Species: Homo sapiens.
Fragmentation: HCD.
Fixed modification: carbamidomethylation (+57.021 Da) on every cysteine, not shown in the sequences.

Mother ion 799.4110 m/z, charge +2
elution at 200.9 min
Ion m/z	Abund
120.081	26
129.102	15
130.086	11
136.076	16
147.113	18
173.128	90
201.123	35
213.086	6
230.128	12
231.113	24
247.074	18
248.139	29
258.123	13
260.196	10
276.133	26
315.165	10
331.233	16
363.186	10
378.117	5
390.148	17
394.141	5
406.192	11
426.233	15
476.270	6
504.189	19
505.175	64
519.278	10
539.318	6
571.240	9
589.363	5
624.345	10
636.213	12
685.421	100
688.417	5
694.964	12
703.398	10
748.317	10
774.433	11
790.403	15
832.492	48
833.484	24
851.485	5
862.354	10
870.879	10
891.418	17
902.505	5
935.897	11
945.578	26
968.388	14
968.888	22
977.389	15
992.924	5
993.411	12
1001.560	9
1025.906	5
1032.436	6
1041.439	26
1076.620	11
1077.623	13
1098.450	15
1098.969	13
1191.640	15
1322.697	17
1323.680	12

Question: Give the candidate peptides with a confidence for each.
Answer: QFMDMLFPGSIALK
Confidence in the match: 0.99

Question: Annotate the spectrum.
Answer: 147.113 y1, 260.196 y2, 331.233 y3, 685.421 y7, 832.492 y8, 945.578 y9, 1076.620 y10, 1191.640 y11, 1322.697 y12, 276.133 b2, 129.102 y1-H2O, 130.086 y1-NH3, 258.123 b2-H2O, 390.148 b3-NH3, 504.189 b4-H2O, 505.175 b4-NH3, 636.213 b5-NH3, 748.317 b6-H2O, 993.411 b8-NH3, 248.139 a2, 790.403 precursor-H2O^2, 173.128 internal SI-CO, 201.123 internal SI, 247.074 internal MD, 378.117 internal MDM, 394.141 internal FMD, 426.233 internal PGSIA, 539.318 internal PGSIAL, 120.081 immonium F, 1077.623 y10 iso1

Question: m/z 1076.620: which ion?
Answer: The peak at m/z 1076.620 is the ion y10, which here means the last 10 residues (MLFPGSIALK), charge 1+.

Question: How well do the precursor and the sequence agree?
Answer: Compared with the calculated m/z (799.4095), the error amounts to +1.9 ppm.

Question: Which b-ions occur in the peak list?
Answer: b2.